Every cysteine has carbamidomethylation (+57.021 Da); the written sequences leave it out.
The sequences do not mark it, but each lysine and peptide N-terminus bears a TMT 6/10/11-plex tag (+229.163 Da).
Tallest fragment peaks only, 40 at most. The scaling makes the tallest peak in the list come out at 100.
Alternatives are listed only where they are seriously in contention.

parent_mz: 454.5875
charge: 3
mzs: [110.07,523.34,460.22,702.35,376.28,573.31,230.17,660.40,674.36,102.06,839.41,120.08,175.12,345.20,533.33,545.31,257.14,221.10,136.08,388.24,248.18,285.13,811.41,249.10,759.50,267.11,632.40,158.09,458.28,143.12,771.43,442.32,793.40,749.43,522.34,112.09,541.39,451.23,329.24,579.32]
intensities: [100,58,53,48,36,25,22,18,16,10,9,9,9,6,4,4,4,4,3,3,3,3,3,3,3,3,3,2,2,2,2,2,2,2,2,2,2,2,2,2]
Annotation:
376.28  y1
523.34  y2
660.40  y3
345.20  b1
460.22  b2
573.31  b3
702.35  b4
839.41  b5
771.43  y4-H2O
545.31  a3
674.36  a4
811.41  a5
249.10  int(EH-H2O)
257.14  int(HF-CO)
267.11  int(EH)
285.13  int(HF)
102.06  Imm-E
110.07  Imm-H
120.08  Imm-F
230.17  tag ion
Candidates:
* DDLEHFK, 99%
Precursor error: +1.0 ppm
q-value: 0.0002

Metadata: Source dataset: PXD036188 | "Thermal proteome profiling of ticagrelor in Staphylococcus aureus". This sample is of Staphylococcus aureus origin. Sample conditions: tmt mix: ticagrelor doses and temperatures (2D thermal proteome profiling). Proteins were subjected to digestion with trypsin. Measurements were performed with Q Exactive as the instrument.